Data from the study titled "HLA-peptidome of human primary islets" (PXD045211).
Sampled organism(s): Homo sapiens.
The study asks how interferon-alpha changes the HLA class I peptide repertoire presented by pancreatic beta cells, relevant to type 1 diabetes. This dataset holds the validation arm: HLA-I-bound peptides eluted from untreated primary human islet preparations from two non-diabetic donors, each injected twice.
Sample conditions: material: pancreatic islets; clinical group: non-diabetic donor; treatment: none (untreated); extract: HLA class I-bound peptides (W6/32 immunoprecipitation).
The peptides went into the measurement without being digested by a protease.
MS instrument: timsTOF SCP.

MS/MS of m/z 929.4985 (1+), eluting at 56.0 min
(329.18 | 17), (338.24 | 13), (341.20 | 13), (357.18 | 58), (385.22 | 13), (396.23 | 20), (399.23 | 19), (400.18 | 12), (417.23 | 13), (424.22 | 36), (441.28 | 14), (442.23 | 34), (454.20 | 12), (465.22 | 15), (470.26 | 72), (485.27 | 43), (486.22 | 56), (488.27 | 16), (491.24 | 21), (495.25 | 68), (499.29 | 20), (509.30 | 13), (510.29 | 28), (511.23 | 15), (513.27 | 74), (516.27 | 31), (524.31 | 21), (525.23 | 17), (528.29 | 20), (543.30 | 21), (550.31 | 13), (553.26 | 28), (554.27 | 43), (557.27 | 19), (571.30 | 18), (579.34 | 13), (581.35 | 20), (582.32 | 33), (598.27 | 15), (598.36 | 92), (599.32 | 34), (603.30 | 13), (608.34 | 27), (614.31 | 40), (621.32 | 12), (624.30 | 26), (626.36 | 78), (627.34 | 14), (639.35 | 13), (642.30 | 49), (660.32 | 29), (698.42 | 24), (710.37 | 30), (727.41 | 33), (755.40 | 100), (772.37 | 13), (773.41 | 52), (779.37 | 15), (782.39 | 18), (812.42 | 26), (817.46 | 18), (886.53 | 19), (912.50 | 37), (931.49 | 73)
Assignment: RLGDEAIGV, 90%
Modified residues: none | Intensity explained: 32% | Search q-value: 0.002 | Species: Homo sapiens
Annotation:
- b_7, 755.40
- y_5-H2O, 470.26
- y_8, 773.41
- b_6, 642.30
- b_5-NH3, 554.27
- parent-NH3, 912.50
- b_4-H2O, 424.22
- b_4, 442.23
- a_7, 727.41
- y_7, 660.32
- b_5-H2O, 553.26
- b_8, 812.42
- b_6-H2O, 624.30
- b_5, 571.30
- y_5, 488.27
- y_6, 603.30